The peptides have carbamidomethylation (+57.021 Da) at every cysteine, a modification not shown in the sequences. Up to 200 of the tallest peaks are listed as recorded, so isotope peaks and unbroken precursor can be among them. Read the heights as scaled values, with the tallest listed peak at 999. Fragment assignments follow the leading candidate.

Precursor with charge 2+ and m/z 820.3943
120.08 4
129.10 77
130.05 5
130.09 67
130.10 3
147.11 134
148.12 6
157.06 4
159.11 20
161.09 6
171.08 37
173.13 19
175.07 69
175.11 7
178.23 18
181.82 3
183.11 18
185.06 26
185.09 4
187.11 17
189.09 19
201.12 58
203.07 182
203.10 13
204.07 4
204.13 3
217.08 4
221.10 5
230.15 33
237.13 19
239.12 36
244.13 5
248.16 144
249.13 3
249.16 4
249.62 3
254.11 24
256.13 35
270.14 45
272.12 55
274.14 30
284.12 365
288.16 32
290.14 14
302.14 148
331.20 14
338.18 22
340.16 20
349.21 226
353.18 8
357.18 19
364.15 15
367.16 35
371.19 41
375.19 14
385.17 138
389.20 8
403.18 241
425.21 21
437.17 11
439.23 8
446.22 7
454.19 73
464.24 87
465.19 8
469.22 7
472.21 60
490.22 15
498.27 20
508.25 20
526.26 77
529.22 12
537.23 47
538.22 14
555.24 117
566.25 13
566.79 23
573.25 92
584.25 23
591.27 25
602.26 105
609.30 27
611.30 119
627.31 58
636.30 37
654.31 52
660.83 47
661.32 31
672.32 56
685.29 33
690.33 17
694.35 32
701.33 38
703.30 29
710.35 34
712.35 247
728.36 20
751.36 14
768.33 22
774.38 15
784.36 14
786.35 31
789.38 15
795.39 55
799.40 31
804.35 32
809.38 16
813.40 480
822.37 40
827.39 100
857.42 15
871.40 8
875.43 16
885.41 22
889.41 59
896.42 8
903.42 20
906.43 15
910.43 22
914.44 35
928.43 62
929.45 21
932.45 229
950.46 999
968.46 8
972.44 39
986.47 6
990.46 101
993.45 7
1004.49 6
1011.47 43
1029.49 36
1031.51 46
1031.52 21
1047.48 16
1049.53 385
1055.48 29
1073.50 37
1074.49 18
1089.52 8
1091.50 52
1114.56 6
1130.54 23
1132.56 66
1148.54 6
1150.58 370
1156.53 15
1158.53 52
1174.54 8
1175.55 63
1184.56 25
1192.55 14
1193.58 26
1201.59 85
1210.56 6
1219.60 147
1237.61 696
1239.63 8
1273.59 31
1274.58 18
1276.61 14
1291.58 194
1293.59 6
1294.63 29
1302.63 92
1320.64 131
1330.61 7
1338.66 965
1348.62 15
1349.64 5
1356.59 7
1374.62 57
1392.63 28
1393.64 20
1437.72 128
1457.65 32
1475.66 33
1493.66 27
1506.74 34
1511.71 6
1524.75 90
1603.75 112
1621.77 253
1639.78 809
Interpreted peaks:
| m/z | ion |
|---|---|
| 120.08 | immonium F |
| 129.10 | y1-H2O |
| 130.09 | y1-NH3 |
| 130.10 | y1-H2O isotope |
| 147.11 | y1 |
| 148.12 | y1 isotope |
| 159.11 | int. SV-CO |
| 161.09 | int. TS-CO |
| 171.08 | int. TS-H2O |
| 173.13 | int. VT-CO |
| 175.07 | a2 |
| 175.11 | int. TT-CO |
| 183.11 | int. VT-H2O |
| 185.06 | b2-H2O |
| 185.09 | int. TT-H2O |
| 187.11 | int. SV |
| 189.09 | int. TS |
| 201.12 | int. VT |
| 203.07 | b2 |
| 203.10 | int. TT |
| 204.07 | b2 isotope |
| 217.08 | int. DT |
| 221.10 | int. HT-H2O |
| 230.15 | y2-H2O |
| 237.13 | int. VH |
| 239.12 | int. HT |
| 248.16 | y2 |
| 249.16 | y2 isotope |
| 270.14 | int. SVT-H2O |
| 272.12 | int. TST-H2O |
| 274.14 | a3 |
| 284.12 | b3-H2O |
| 288.16 | int. SVT |
| 290.14 | int. TST |
| 302.14 | b3 |
| 331.20 | y3-H2O |
| 338.18 | int. TVH |
| 349.21 | y3 |
| 364.15 | int. TFD |
| 375.19 | a4 |
| 385.17 | b4-H2O |
| 389.20 | int. VTST |
| 403.18 | b4 |
| 425.21 | int. STVH |
| 439.23 | int. TVHT |
| 446.22 | y4-H2O |
| 464.24 | y4 |
| 472.21 | b5-H2O |
| 490.22 | b5 |
| 566.79 | y10-H2O++ |
| 573.25 | b6-H2O |
| 591.27 | b6 |
| 611.30 | y5 |
| 660.83 | y12-H2O++ |
| 661.32 | y12-H2O++ isotope |
| 672.32 | b7-H2O |
| 690.33 | b7 |
| 694.35 | y6-H2O |
| 712.35 | y6 |
| 795.39 | y7-H2O |
| 799.40 | a8 |
| 809.38 | b8-H2O |
| 813.40 | y7 |
| 827.39 | b8 |
| 910.43 | b9-H2O |
| 928.43 | b9 |
| 932.45 | y8-H2O |
| 950.46 | y8 |
| 1011.47 | b10-H2O |
| 1029.49 | b10 |
| 1031.51 | y9-H2O |
| 1049.53 | y9 |
| 1132.56 | y10-H2O |
| 1150.58 | y10 |
| 1219.60 | y11-H2O |
| 1237.61 | y11 |
| 1291.58 | b12 |
| 1320.64 | y12-H2O |
| 1338.66 | y12 |
| 1374.62 | b13-H2O |
| 1392.63 | b13 |
| 1393.64 | b13 isotope |
| 1437.72 | y13 |
| 1475.66 | b14-H2O |
| 1506.74 | y14-H2O |
| 1524.75 | y14 |
| 1639.78 | precursor |
Call: DSVTSTVHTTFDTTK - firm, 99%
PTMs: none
Elemental formula: C69H110N18O28
Monoisotopic mass: 1638.7737 Da
Mass error: +0.2 ppm
Intensity explained: 77%
Bond coverage: 14 of 14
Protein match: Perilipin-4-like isoform X1 (LOC113502218, A0A7E5WFK9)
Location: 522-536
Measured neutral mass: 1638.774 Da
Order taken from the database: none

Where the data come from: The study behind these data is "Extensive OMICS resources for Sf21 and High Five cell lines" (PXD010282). The study covers Spodoptera frugiperda and Trichoplusia ni. Peptides were generated by digestion with trypsin. Fragments with a clear isotope pattern were recalculated as singly charged ions.